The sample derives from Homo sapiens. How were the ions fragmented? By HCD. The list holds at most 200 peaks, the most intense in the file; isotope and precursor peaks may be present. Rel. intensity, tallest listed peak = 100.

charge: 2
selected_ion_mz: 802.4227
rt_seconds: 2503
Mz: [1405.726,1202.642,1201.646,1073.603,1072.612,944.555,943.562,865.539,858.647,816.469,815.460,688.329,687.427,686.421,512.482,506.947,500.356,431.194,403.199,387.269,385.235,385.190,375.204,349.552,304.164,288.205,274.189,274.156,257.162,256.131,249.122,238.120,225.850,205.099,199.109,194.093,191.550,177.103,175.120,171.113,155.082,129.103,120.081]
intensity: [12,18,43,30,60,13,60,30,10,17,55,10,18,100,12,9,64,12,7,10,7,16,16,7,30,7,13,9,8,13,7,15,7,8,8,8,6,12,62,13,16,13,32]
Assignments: [(175.120, "y(1) +R"), (274.189, "y(2) +V"), (387.269, "y(3) +L"), (500.356, "y(4) +L"), (686.421, "y(6) +GE"), (815.460, "y(7) +E"), (943.562, "y(8) +K"), (1072.612, "y(9) +E"), (1201.646, "y(10) +E"), (1405.726, "y(12) +GF"), (199.109, "b(2) +TP"), (256.131, "b(3) +G"), (403.199, "b(4) +F"), (257.162, "y(2)-NH3"), (238.120, "b(3)-H2O"), (385.190, "b(4)-H2O"), (171.113, "a(2)"), (375.204, "a(4)"), (155.082, "internal-PG"), (177.103, "internal-GF-CO"), (205.099, "internal-GF"), (431.194, "internal-PGFE"), (688.329, "internal-PGFEEK"), (120.081, "immonium F"), (687.427, "y(6) iso1"), (816.469, "y(7) iso1"), (1202.642, "y(10) iso1")]
Suggested sequence: TPGFEEKEGELLVR
Chance of being right: 99%
Modifications: none
Chemical formula: C71H114N18O24
Calculated mass: 1602.8253 Da
Error: +3.4 ppm
Cleavages seen: 11 of 13
From protein: Malonate--CoA ligase ACSF3, mitochondrial (ACSF3, Q4G176)
Protein's organism: Homo sapiens